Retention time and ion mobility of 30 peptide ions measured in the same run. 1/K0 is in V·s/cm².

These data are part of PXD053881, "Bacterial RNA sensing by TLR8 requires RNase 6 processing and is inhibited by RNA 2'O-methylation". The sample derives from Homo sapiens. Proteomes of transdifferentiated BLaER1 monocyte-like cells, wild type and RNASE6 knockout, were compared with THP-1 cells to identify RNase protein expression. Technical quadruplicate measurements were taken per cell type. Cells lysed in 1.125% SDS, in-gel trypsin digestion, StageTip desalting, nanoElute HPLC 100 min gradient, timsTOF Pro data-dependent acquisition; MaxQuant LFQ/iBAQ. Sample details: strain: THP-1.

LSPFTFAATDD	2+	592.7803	77.1	0.849
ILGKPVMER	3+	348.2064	15.5	0.732
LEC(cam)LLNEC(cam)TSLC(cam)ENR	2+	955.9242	56.1	1.132
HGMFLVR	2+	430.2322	25.2	0.774
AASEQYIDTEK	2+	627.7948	14.6	0.934
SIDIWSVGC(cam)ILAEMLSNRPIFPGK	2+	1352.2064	95.3	1.521
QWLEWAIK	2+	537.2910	73.6	0.870
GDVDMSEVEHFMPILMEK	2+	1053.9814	86.4	1.211
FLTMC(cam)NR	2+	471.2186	25.3	0.797
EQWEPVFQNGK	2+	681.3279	46.9	0.939
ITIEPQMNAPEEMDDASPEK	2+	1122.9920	59.6	1.214
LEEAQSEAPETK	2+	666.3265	9.4	0.947
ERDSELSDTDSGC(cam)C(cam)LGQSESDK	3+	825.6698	22.0	0.913
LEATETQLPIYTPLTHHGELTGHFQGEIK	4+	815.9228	68.2	1.023
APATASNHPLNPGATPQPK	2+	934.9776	27.9	1.101
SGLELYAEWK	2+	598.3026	65.3	0.885
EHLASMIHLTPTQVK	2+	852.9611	43.6	1.107
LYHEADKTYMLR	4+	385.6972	22.5	0.735
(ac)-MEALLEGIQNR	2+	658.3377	90.0	0.976
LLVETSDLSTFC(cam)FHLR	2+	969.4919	80.0	1.229
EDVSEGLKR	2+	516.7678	8.6	0.848
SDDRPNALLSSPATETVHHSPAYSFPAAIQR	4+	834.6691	61.8	1.019
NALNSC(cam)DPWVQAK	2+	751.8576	43.7	1.000
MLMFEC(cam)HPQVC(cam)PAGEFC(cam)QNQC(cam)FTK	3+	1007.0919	69.5	1.018
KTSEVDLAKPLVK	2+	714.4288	23.1	1.003
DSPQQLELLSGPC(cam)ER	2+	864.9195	60.0	1.058
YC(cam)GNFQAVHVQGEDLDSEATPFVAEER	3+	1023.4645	68.3	1.005
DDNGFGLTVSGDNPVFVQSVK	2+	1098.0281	79.3	1.224
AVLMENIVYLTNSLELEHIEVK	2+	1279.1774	90.0	1.433
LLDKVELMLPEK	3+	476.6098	65.8	0.815